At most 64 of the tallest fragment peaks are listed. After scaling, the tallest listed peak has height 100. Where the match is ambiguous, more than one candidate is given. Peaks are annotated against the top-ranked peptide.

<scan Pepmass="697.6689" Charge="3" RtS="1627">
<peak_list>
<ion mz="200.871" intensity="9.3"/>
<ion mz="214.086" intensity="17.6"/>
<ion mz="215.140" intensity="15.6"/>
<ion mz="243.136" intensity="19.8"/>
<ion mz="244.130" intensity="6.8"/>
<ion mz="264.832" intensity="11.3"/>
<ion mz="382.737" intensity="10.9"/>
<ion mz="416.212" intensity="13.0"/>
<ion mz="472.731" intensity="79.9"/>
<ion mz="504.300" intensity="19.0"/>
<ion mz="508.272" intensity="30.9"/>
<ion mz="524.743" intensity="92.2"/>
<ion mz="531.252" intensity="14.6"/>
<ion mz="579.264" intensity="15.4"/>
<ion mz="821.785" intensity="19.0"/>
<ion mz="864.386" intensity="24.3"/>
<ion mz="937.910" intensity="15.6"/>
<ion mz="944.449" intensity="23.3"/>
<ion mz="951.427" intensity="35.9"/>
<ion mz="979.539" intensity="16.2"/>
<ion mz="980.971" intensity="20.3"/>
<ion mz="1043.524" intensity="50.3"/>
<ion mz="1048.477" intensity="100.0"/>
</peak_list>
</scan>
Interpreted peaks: y10 1048.477, y10^2 524.743, b8^2 472.731, b9 1043.524, y9 951.427, y8 864.386, b8 944.449, b2 243.136, a2 215.140, y5 579.264, int. SGV 244.130
Putative IDs: {"LEEAHHLNVPSGVEDSTEK": "probable"}
Modifications: none
Formula: C88H139N25O34
Calculated monoisotopic mass: 2089.9916 Da
Precursor mass error: -3.2 ppm
Order taken from the database: L1-E2, E3-N8, G12-E14, D15-K19

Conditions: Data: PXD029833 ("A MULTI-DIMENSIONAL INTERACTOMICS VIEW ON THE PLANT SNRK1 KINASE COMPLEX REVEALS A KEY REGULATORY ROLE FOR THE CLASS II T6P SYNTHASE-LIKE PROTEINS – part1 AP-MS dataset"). The origin of the sample is Arabidopsis thaliana. Proteolysis was carried out with trypsin.